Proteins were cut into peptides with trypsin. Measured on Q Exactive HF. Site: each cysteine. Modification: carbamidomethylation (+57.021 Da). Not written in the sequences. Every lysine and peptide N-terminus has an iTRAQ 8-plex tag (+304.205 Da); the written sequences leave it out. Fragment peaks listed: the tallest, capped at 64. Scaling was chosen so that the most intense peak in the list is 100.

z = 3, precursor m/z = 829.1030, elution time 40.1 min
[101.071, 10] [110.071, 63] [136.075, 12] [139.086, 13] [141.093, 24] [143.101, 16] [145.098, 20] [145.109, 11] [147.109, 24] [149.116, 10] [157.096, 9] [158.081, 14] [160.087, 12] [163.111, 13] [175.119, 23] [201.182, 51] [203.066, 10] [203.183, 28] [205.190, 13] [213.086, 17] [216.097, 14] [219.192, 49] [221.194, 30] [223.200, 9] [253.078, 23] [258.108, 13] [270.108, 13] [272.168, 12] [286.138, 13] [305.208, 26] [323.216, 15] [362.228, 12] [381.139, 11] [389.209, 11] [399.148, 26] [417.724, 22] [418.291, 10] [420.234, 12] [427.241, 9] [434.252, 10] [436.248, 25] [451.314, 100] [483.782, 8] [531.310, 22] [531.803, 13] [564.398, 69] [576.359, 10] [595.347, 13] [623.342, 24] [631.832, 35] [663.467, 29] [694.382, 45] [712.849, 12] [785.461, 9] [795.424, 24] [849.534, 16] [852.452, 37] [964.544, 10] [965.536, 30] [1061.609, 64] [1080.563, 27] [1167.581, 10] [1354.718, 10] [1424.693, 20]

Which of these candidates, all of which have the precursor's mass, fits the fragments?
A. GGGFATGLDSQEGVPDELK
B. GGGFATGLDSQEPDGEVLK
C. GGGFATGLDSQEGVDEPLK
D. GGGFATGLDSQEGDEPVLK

Candidate B. Ion matches (b and y): 13 for A, 16 for B, 13 for C and 14 for D.

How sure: 99%
Fragment ions:
immonium Q 101.071
int(PDG) 270.108
int(GLD) 286.138
b1 362.228
int(EPDG) 399.148
y1 451.314
y7++ 531.310
y2 564.398
a4 595.347
b4 623.342
y3 663.467
b5 694.382
b6 795.424
y5 849.534
b7 852.452
y6 964.544
b8 965.536
y7 1061.609
b9 1080.563
b10 1167.581
b12 1424.693